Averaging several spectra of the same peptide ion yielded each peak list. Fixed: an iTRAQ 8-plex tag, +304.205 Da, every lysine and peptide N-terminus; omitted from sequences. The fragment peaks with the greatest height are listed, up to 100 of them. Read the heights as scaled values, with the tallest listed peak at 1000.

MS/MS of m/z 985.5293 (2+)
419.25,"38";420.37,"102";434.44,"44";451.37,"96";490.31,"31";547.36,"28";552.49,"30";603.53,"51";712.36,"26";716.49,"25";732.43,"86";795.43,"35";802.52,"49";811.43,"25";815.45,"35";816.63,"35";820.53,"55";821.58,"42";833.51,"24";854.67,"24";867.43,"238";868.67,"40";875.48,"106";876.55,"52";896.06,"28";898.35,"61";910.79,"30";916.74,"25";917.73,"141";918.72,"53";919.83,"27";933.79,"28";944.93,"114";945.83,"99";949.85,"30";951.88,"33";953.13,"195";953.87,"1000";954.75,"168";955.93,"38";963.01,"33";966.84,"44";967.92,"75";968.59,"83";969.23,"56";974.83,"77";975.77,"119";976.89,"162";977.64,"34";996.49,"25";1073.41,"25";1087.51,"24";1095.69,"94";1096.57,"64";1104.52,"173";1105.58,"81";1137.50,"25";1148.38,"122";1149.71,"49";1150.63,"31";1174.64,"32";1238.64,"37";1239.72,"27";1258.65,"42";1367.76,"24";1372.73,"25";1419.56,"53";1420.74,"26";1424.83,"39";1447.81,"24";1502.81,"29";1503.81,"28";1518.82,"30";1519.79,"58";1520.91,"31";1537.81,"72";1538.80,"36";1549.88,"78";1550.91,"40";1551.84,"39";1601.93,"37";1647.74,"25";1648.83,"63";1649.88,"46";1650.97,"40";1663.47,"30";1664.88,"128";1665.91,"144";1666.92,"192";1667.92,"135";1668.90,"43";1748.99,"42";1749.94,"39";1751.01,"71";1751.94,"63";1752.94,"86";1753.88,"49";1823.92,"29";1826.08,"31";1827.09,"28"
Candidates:
  NALETYVYNM(ox)K	0.90
Chemical formula: C74[13C]14H140N20[15N]2O26S
Peaks accounted for:
419.25,b1
451.37,y1
490.31,b2
603.53,b3
712.36,y3
732.43,b4
815.45,b5-H2O
833.51,b5
875.48,y4
876.55,y4 isotope
968.59,a6
976.89,precursor-H2O++
996.49,b6
1095.69,b7
1096.57,b7 isotope
1238.64,y7
1239.72,y7 isotope
1258.65,b8
1367.76,y8
1372.73,b9
1502.81,b10-NH3
1503.81,b10-NH3 isotope
1519.79,b10
1520.91,b10 isotope

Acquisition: The biological source of the sample is Arabidopsis thaliana. Tandem mass spectra were obtained by CID. The fragment scans are low resolution (about ±0.5 m/z).